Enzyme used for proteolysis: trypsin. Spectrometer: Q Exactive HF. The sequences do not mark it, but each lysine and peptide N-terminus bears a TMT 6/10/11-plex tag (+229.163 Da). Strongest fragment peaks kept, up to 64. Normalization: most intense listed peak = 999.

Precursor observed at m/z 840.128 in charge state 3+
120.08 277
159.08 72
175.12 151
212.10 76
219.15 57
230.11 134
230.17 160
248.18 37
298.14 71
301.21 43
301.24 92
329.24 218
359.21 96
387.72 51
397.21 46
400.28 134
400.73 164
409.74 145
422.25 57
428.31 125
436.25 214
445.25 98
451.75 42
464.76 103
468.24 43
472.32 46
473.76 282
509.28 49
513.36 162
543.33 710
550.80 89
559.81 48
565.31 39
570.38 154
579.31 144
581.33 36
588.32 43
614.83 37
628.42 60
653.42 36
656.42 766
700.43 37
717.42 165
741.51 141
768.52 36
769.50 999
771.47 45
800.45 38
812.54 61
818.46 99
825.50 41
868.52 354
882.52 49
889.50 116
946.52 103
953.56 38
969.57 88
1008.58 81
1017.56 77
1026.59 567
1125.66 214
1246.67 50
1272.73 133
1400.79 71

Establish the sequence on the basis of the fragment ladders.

Given a precursor m/z of 840.128 and a charge of 3+, the neutral mass equals 2517.362 Da.

The y series is read from the C-terminus and starts from water plus a proton (19.018):
y1 175.12: +156.10 = R
y? 472.32: +297.20 = a gap, left open
y? 700.43: +228.11 = a gap that fits D + L/I, or E + V, or M + P (order open)
y? 771.47: +71.04 = A
y? 868.52: +97.05 = P
y? 969.57: +101.05 = T
y? 1026.59: +57.02 = G
y? 1125.66: +99.07 = V
y? 1272.73: +147.07 = F
y? 1400.79: +128.06 = a gap that fits Q, or A + G (order open)
Subtract the last y ion from the whole peptide (MH+): 1117.58 = a gap, left open

From the N-terminus, the b series, with one proton (1.007) as its origin:
b1 301.21: +300.20 = A with the terminal +229.16
b2 400.28: +99.07 = V
b3 513.36: +113.08 = L/I
b4 570.38: +57.02 = G
b5 717.42: +147.04 = M(+15.99)
b6 818.46: +101.04 = T
b7 889.50: +71.04 = A
b8 946.52: +57.02 = G
b9 1017.56: +71.04 = A
b? 1246.67: +229.11 = a gap that fits Q + T (order open)

Across the two ladders, b 1017.56 to the complement of y 1400.79: 101.03 = T

Putting the steps together: AVLGM[Oxidation]TAGAT[128.06 Da]FVGTPA[228.11 Da][297.20 Da]R. This is not a full sequence. Any L could be I.

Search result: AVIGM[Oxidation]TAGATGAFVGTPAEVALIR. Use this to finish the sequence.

GA weighs 128.059, for the gap of 128.06.
EV weighs 228.111, for the gap of 228.11.
ALI weighs 297.205, for the gap of 297.20.
Its calculated mass is 2517.383 Da, and the precursor gives 2517.362.

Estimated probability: 99%
Interpreted peaks: immonium F = 120.08, y1 = 175.12, int TAG-H2O = 212.10, int TAG = 230.11, whole tag = 230.17, int PAE = 298.14, b1 = 301.21, int PAEV = 397.21, b2 = 400.28, int PAEVA = 468.24, y4 = 472.32, b3 = 513.36, b4 = 570.38, int PAEVAL = 581.33, b5-CH4SO = 653.42, y6 = 700.43, b5 = 717.42, y7 = 771.47, b6-H2O = 800.45, b6 = 818.46, b7-CH4SO = 825.50, y8 = 868.52, b8-CH4SO = 882.52, b7 = 889.50, b8 = 946.52, b9-CH4SO = 953.56, y9 = 969.57, y10-H2O = 1008.58, b9 = 1017.56, y10 = 1026.59, y11 = 1125.66, b12 = 1246.67, y12 = 1272.73, y14 = 1400.79